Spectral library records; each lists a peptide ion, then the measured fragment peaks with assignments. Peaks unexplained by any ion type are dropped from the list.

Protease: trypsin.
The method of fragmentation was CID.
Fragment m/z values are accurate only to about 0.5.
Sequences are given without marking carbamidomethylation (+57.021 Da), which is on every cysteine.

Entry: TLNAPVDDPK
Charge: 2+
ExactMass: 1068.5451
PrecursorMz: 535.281
mz: [187.10, 215.07, 226.05, 244.08, 329.11, 359.06, 372.05, 382.07, 383.07, 400.09, 401.04, 428.17, 474.06, 525.93, 670.17, 671.11, 711.15, 741.20, 742.14, 826.10, 827.13, 855.16, 856.16]
relInt: [363, 344, 24, 243, 87, 37, 30, 39, 44, 336, 56, 306, 41, 195, 494, 240, 47, 173, 76, 274, 132, 1000, 500]
ion: ["a2", "b2", "y2-18", "y2", "b3", "y3", "a4", "b4-18", "b4-17", "b4", "b4 M+1", "y8^2+", "y4", "parent-18^2+", "y6", "y6 M+1", "b7", "y7", "y7 M+1", "b8", "b8 M+1", "y8", "y8 M+1"]
Probability correct: 0.99